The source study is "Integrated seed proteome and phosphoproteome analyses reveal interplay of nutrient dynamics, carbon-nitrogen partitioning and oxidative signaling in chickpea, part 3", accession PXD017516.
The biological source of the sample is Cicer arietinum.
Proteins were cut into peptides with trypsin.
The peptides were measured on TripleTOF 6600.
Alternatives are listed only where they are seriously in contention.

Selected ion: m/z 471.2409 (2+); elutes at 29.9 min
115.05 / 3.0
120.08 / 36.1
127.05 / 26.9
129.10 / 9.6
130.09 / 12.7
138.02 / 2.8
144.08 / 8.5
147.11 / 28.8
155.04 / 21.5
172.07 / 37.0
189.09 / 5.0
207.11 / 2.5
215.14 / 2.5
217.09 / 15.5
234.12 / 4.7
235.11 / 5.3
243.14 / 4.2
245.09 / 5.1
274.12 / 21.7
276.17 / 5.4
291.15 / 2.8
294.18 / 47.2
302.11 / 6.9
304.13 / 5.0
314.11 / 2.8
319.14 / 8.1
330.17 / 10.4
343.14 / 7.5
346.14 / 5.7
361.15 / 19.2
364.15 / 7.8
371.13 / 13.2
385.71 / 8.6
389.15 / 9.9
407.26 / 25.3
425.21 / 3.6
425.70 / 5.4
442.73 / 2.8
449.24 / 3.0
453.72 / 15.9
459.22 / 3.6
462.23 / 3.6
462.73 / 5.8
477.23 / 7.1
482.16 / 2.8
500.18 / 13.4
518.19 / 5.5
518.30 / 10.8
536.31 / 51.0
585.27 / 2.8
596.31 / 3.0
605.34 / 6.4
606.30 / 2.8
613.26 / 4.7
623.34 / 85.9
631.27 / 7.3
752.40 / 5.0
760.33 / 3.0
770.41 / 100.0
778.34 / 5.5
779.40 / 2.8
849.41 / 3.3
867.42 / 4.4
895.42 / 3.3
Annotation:
147.11 → y1
294.18 → y2
407.26 → y3
536.31 → y4
623.34 → y5
770.41 → y6
385.71 → y6²⁺
442.73 → y7²⁺
172.07 → b2
319.14 → b3
129.10 → y1-H2O
130.09 → y1-NH3
276.17 → y2-H2O
518.30 → y4-H2O
605.34 → y5-H2O
752.40 → y6-H2O
867.42 → y7-NH3
155.04 → b2-NH3
302.11 → b3-NH3
389.15 → b4-NH3
518.19 → b5-NH3
631.27 → b6-NH3
778.34 → b7-NH3
144.08 → a2
291.15 → a3
462.23 → parent-H2O²⁺
462.73 → parent-NH3²⁺
215.14 → int(EL-CO)
235.11 → int(FS)
243.14 → int(EL)
330.17 → int(SEL)
346.14 → int(FSE-H2O)
364.15 → int(FSE)
477.23 → int(FSEL)
120.08 → immonium F
Top candidate: GNFSELFK
Assignment confidence: almost certain
Lower-ranked matches: none
Chemical formula: C44H64N10O13
Monoisotopic mass: 940.4654 Da
Precursor error: +1.9 ppm
Matched intensity: 74%
Observed mass: 940.467 Da